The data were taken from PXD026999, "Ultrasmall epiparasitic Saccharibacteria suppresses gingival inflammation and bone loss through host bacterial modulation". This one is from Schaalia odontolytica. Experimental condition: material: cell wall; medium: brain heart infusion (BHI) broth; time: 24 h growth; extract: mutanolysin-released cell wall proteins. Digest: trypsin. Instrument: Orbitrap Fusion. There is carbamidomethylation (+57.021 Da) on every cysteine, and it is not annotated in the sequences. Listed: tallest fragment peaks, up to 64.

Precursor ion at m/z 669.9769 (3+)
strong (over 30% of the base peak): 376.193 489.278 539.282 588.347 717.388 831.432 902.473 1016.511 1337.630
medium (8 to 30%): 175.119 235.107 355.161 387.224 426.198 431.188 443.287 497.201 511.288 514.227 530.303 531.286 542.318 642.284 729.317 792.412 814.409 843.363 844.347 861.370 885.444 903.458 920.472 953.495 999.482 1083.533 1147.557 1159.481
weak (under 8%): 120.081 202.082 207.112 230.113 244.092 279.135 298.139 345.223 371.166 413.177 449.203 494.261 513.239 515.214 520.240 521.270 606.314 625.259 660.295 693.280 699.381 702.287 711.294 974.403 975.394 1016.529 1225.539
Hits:
- QTGSGTQSNMNANEVISNR, 0.99
Mods: none | Elemental formula: C77H130N28O33S | Share of listed intensity explained: 58% | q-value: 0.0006
Identified fragments: y1 +R (175.12), y3 +SN (376.19), y4 +I (489.28), y5 +V (588.35), y6 +E (717.39), y7 +N (831.43), y8 +A (902.47), y9 +N (1016.51), y10 +M (1147.56), b2 +QT (230.11), b5 +GSG (431.19), b7 +TQ (660.30), b9 +SN (861.37), y6-18 (699.38), y7-17 (814.41), y8-17 (885.44), y9-17 (999.48), b5-18 (413.18), b6-18 (514.23), b6-17 (515.21), b7-18 (642.28), b8-18 (729.32), b9-18 (843.36), b9-17 (844.35), b10-18 (974.40), b12-18 (1159.48), int. SN (202.08), int. NE (244.09)